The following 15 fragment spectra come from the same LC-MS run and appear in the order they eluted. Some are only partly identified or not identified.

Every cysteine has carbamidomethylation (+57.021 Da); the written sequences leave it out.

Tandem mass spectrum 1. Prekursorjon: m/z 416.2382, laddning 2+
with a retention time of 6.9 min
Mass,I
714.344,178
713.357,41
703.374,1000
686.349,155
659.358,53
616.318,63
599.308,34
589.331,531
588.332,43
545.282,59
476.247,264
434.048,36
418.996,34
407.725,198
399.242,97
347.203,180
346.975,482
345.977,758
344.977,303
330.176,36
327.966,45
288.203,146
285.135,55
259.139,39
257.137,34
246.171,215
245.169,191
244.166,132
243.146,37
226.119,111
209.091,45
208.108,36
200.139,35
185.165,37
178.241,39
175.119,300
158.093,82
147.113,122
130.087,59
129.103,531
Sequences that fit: {"KNLEATR": 0.99}
Matched peaks:
158.093: y1-NH3
175.119: y1
226.119: b2-NH3
243.146: b2
259.139: y2-NH3
330.176: y3-NH3
347.203: y3
407.725: prec-NH3^2+
476.247: y4
589.331: y5
686.349: y6-NH3
703.374: y6

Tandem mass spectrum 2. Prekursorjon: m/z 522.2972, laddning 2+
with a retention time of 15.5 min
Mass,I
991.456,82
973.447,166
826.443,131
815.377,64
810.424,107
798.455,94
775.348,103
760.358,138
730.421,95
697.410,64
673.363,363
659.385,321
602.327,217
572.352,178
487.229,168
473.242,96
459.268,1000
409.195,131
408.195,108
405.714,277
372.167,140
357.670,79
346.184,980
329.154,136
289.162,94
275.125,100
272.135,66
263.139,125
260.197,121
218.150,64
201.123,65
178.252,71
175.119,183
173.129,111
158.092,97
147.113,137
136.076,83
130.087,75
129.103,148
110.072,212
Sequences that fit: {"REIGLQEAK": 0.90}
Matched peaks:
129.103: y1-H2O
130.087: y1-NH3
147.113: y1
201.123: y2-NH3
218.150: y2
697.410: b6
826.443: b7

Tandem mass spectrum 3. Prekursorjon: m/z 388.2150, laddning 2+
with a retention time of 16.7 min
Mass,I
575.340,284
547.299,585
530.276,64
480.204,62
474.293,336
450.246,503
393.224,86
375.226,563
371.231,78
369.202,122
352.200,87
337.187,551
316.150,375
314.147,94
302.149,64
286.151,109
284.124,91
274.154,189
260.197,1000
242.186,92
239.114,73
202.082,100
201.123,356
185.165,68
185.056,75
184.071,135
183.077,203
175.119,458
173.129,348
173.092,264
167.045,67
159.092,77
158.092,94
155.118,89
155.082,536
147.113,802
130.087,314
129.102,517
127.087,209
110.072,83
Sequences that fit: {"EATVDIK": 0.99}
Matched peaks:
129.102: y1-H2O
130.087: y1-NH3
147.113: y1
173.092: a2
183.077: b2-H2O
242.186: y2-H2O
260.197: y2
284.124: b3-H2O
316.150: internal TVD
375.226: y3
474.293: y4
575.340: y5

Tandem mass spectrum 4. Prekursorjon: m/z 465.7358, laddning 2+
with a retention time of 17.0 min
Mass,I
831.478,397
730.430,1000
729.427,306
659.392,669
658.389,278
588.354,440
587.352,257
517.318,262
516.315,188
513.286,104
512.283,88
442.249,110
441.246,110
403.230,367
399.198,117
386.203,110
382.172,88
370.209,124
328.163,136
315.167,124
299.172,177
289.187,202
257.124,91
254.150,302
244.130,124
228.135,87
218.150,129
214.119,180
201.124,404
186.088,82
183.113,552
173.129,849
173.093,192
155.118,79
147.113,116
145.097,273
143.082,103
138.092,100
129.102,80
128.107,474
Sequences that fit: {"INVDGQER": 0.60, "other": 0.40}
Matched peaks:
228.135: b2
Likely co-fragmented peptide: VTAAAINAAK [z=2] - y1 147.113, b2 201.124, y2 218.150, y3 289.187, y4 403.230, y5 516.315, y6 587.352, y7 658.389, y8 729.427

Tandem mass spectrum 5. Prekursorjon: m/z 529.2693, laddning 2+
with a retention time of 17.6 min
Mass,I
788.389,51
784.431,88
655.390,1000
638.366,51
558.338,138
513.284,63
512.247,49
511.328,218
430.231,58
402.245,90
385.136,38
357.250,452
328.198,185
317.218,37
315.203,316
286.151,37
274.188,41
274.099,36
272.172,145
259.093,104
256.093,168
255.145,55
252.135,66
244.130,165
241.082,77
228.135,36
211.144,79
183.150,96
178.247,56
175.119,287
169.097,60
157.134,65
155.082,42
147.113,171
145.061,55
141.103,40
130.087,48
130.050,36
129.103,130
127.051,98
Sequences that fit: {"GSEEPGVQVR": 0.99}
Matched peaks:
127.051: b2-H2O
145.061: b2
155.082: internal PG
175.119: y1
228.135: internal VQ
241.082: internal EE-H2O
256.093: b3-H2O
259.093: internal EE
274.188: y2
328.198: y6^2+
385.136: b4-H2O
402.245: y3
558.338: y5
638.366: y6-NH3
655.390: y6
784.431: y7

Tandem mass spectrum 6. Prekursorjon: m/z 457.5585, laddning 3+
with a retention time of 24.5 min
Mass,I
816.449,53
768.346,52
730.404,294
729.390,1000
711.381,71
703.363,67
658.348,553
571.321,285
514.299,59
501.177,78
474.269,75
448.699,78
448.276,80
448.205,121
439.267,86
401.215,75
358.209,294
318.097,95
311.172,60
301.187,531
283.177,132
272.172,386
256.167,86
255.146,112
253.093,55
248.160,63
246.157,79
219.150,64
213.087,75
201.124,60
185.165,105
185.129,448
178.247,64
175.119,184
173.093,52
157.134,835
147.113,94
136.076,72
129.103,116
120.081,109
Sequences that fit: {"DHM[+15.9949]TPDPITVTK": 0.90}
Matched peaks:
129.103: y1-H2O
147.113: y1
248.160: y2
253.093: b2
448.276: y4
501.177: b4
Likely co-fragmented peptide: ALASGIEPR [z=2] - y1 175.119, b2 185.129, b3 256.167, y2 272.172, y3 401.215, y4 514.299, y5 571.321, y6 658.348, y7 729.390

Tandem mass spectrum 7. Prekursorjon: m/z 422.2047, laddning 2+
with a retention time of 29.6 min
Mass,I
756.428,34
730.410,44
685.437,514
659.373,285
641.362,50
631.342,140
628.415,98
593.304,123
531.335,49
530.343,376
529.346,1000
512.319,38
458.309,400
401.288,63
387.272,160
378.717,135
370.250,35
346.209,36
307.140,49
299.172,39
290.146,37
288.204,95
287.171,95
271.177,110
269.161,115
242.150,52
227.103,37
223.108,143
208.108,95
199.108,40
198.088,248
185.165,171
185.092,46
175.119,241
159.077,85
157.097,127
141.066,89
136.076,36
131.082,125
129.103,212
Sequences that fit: {"SYSFSPR": 0.90}
Matched peaks:
136.076: imm Y
175.119: y1
223.108: a2
593.304: y5
Likely co-fragmented peptide: GTGVAAVLR [z=2] - b2 159.077, y2 288.204, y3 387.272, y4 458.309, y5 529.346, y6 628.415, y7 685.437

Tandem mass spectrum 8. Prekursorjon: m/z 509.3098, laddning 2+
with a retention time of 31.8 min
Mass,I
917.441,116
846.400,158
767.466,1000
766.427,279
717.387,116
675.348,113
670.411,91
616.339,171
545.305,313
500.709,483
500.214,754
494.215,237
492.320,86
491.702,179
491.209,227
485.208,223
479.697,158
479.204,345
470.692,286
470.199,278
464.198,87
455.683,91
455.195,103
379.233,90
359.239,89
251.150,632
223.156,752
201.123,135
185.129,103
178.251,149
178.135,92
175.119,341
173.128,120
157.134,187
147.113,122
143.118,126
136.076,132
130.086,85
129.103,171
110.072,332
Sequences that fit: {"HLPPALLEK": 0.90}
Matched peaks:
110.072: imm H
129.103: y1-H2O
130.086: y1-NH3
147.113: y1
223.156: a2
251.150: b2
379.233: internal LPPA
492.320: internal PPALL
670.411: y6
767.466: y7
Likely co-fragmented peptide: ALVAHTSMTAGEIAR [z=3] - y1 175.119, b2 185.129, y3 359.239, y5 545.305, y6 616.339, y7 717.387

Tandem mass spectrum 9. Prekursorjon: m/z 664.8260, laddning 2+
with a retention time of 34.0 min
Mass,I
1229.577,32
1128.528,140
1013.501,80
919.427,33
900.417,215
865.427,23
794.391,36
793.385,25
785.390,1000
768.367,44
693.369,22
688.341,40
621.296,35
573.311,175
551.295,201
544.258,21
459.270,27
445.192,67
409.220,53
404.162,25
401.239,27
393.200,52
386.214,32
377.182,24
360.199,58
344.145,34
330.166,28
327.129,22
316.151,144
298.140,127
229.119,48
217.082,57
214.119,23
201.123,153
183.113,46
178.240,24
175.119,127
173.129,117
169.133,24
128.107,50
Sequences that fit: {"VTDLDPDNVGQR": 0.99}
Matched peaks:
173.129: a2
175.119: y1
183.113: b2-H2O
201.123: b2
214.119: internal NV
217.082: internal TD
229.119: internal DL
298.140: b3-H2O
316.151: b3
327.129: internal PDN
330.166: internal TDL
344.145: internal DLD
360.199: y3
393.200: y7^2+
445.192: internal TDLD
459.270: y4
544.258: b5
573.311: y5
688.341: y6
768.367: y7-NH3
785.390: y7
900.417: y8
1013.501: y9
1128.528: y10
1229.577: y11

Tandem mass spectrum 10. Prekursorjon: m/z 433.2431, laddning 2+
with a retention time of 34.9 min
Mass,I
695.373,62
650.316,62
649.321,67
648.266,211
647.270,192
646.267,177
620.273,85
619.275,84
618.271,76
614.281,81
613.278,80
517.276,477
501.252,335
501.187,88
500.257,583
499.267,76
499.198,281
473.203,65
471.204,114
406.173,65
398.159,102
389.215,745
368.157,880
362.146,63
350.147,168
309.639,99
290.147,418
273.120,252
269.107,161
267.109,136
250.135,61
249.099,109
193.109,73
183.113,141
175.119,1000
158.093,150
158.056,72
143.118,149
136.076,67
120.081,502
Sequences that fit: {"GINYLTGK": 0.60, "other": 0.40}
Matched peaks:
136.076: imm Y
143.118: a2
695.373: y6
Likely co-fragmented peptide: TEHMFMQVDR [z=3] - y1 175.119, y2 290.147, b3 368.157, y3 389.215, b4 499.198, y4 517.276, b5 646.267

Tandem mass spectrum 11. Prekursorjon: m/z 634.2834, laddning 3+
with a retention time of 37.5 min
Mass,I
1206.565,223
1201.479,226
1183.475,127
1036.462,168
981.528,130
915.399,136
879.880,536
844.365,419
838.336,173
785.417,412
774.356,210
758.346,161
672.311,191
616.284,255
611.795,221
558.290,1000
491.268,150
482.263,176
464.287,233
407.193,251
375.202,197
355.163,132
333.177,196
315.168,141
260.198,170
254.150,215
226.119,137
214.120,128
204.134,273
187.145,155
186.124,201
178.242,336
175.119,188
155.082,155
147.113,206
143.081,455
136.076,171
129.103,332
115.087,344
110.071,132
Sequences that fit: {"AAAGDGDHGLDFSEPQEGK": 0.99}
Matched peaks:
110.071: imm H
115.087: a2
129.103: y1-H2O
143.081: b2
147.113: y1
186.124: a3
204.134: y2
214.120: b3
226.119: internal PQ
315.168: y3-H2O
333.177: y3
355.163: internal EPQ
558.290: y5
672.311: y12^2+
758.346: y14^2+
774.356: y7
844.365: y16^2+
879.880: y17^2+
915.399: y18^2+
1036.462: y9
1206.565: y11

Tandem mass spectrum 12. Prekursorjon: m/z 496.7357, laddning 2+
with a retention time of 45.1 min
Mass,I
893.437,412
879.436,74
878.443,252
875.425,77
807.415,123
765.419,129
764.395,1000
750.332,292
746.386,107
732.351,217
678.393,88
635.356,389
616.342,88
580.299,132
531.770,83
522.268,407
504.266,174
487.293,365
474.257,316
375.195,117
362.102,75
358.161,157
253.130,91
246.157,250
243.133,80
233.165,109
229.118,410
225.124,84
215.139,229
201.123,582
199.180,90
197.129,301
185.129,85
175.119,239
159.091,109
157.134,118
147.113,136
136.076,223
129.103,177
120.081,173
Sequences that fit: {"ELDMDLEK": 0.90}
Matched peaks:
129.103: y1-H2O
147.113: y1
215.139: a2
225.124: b2-H2O
243.133: b2
358.161: b3
504.266: y4
750.332: y6
Likely co-fragmented peptide: VEELFEAR [z=2] - y1 175.119, b2 229.118, y2 246.157, y3 375.195, y4 522.268, y6 764.395, y7 893.437

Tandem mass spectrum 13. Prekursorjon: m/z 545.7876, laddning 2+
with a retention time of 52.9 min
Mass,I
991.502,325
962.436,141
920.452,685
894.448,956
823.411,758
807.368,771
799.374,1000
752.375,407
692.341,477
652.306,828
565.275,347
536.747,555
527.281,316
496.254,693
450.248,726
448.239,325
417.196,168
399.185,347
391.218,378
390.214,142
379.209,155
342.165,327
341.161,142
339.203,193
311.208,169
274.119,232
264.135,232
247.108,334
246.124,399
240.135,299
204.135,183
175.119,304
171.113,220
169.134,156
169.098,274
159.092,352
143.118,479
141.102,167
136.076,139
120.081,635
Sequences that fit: {"VPAAVWYER": 0.99}
Matched peaks:
136.076: imm Y
159.092: imm W
169.134: a2
175.119: y1
240.135: internal PAA
311.208: a4
339.203: b4
496.254: y8^2+
752.375: y5
823.411: y6
894.448: y7
991.502: y8
Likely co-fragmented peptide: QYFSDAGFR [z=2] - y3 379.209, y4 450.248, y5 565.275, y6 652.306, y7 799.374, y8 962.436

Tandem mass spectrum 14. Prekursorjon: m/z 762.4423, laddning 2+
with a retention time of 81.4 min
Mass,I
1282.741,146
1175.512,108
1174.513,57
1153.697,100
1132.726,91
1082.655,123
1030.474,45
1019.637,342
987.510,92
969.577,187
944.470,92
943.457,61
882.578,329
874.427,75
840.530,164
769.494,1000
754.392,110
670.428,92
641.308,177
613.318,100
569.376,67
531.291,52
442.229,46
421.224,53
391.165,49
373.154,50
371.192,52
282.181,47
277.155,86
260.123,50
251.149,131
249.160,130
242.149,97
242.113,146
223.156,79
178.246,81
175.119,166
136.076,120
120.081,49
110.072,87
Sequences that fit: {"LQEALEAVTPLAIR": 0.99}
Matched peaks:
175.119: y1
242.149: b2
282.181: internal PLA
371.192: b3
442.229: b4
569.376: y5
670.428: y6
769.494: y7
840.530: y8
969.577: y9
1082.655: y10
1153.697: y11
1282.741: y12

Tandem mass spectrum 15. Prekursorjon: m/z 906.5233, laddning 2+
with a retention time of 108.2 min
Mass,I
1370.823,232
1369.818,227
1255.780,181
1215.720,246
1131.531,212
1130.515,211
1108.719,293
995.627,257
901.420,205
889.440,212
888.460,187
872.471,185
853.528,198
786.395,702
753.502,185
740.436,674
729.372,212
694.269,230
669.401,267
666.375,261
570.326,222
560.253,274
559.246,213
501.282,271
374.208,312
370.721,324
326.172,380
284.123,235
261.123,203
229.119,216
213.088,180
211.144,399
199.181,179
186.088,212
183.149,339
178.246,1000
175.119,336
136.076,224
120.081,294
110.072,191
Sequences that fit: {"NAGSLNFLELALAILPR": 0.90}
Matched peaks:
120.081: imm F
175.119: y1
186.088: b2
753.502: y7
995.627: y9
1108.719: y10
1255.780: y11
1369.818: y12
1370.823: y12 isotope

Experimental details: Sample origin: Moorella thermoacetica ATCC 39073. Conditions of this sample: strain: ATCC 39073. Protease: trypsin. The mass spectrometer used was Orbitrap Fusion Lumos, with HCD as the fragmentation method.